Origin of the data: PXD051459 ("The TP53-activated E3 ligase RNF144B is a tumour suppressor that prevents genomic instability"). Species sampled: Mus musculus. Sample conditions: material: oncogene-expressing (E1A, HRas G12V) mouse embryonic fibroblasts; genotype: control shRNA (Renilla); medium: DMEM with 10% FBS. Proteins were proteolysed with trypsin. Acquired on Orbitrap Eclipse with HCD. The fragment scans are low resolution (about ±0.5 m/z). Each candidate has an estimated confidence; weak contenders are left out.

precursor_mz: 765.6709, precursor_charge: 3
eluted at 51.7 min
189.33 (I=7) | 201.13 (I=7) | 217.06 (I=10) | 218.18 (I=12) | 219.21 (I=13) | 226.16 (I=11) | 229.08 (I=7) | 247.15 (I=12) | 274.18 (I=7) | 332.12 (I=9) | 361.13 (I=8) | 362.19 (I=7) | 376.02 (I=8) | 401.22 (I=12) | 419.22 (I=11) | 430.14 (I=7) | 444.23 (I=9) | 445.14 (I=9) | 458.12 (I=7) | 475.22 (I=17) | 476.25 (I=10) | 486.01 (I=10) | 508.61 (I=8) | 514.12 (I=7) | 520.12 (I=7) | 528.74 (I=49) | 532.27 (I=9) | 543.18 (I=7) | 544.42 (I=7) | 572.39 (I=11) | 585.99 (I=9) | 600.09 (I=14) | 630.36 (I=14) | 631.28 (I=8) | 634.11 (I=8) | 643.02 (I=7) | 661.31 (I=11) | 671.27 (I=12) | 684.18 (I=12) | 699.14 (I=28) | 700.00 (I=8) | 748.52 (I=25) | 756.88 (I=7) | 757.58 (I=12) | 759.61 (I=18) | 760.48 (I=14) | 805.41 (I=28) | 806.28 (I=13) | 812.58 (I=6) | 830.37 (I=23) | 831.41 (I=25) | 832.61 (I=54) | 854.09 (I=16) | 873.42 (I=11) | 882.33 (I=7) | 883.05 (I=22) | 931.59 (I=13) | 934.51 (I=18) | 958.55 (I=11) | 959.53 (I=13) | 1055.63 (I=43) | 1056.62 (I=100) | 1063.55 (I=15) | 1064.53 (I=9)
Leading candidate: SEDSIGPEAGC[Carbamidomethyl]EEEGSSVSGLAK
Match confidence: almost certain
PTMs: carbamidomethylation on C11
Error: +2.3 ppm
Bond coverage: 11 of 22
Protein match: Clustered mitochondria protein homolog (Cluh, Q5SW19)
Position in protein: 655-677
Organism: Mus musculus
Observed mass: 2293.991 Da
Marked peaks:
- 805.41: y9 or y16++
- 748.52: y8
- 934.51: y10
- 475.22: y5
- 854.09: y17++
- 1063.55: y11
- 401.22: b4-H2O
- 218.18: y2
- 661.31: y7
- 419.22: b4
- 217.06: b2
- 532.27: b5 or y11++
- 1064.53: y11 M+1
- 332.12: b3
- 201.13: y2-NH3
- 514.12: b5-H2O
- 882.33: y18++
- 543.18: b11-H2O++